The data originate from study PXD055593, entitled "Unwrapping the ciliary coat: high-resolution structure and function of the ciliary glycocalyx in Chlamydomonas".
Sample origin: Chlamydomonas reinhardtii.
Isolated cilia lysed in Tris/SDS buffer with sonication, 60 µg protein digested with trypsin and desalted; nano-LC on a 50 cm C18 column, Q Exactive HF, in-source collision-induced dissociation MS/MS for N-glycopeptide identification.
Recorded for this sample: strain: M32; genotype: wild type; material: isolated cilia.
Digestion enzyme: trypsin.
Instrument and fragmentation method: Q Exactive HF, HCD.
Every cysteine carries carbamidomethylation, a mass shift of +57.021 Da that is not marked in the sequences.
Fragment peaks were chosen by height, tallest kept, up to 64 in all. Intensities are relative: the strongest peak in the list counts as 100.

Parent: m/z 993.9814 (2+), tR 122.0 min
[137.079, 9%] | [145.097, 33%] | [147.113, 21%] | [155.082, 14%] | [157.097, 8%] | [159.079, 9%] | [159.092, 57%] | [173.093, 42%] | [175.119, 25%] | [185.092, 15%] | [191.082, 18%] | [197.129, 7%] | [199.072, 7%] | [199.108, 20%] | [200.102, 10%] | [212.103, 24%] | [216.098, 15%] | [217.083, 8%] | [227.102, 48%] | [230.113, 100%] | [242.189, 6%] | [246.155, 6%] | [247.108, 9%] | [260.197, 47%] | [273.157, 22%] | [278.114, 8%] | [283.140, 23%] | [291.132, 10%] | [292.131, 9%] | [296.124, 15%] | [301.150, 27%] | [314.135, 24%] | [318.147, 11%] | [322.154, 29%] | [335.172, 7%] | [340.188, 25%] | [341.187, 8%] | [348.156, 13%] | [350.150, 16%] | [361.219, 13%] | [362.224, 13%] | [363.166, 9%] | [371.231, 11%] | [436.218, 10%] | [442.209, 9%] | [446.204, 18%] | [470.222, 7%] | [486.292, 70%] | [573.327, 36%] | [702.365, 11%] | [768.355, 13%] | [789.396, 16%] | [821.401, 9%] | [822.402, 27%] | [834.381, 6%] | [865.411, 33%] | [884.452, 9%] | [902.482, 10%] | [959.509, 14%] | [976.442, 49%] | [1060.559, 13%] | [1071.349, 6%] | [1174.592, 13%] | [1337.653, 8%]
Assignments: 230.11 [b3] | 486.29 [y4] | 159.09 [imm(W)] | 227.10 [internal-PE] | 260.20 [y2] | 173.09 [b2] | 573.33 [y5] | 145.10 [a2] | 322.15 [internal-YW-CO] | 301.15 [b4] | 340.19 [internal-PEL] | 212.10 [b3-H2O] | 314.14 [internal-ESP] | 283.14 [b4-H2O] | 273.16 [a4] | 147.11 [y1] | 199.11 [internal-PE-CO] | 446.20 [b5-H2O] | 789.40 [y7] | 350.15 [internal-YW] | 216.10 [internal-NT] | 185.09 [internal-SP] | 296.12 [internal-ESP-H2O] | 155.08 [b2-H2O] | 959.51 [y9] | 1060.56 [y10] | 1174.59 [y11] | 371.23 [y3-H2O] | 702.37 [y6] | 902.48 [y8] | 200.10 [internal-AGA] | 363.17 [internal-AGAY] | 292.13 [internal-GAY] | 217.08 [internal-SE] | 278.11 [internal-YN] | 157.10 [internal-SP-CO] | 1337.65 [y12] | 199.07 [internal-SE-H2O] | 242.19 [y2-H2O]
Assignment: TAGAYWYNTGLSESPELK - secure
Molecular formula: C90H131N21O30; Calculated mass: 1985.9371 Da; Matched intensity: 73%; Taxon: Chlamydomonas reinhardtii; Observed mass: 1985.948 Da; Stretches of unproven order: T1-A2, Y5-W6, P15-E16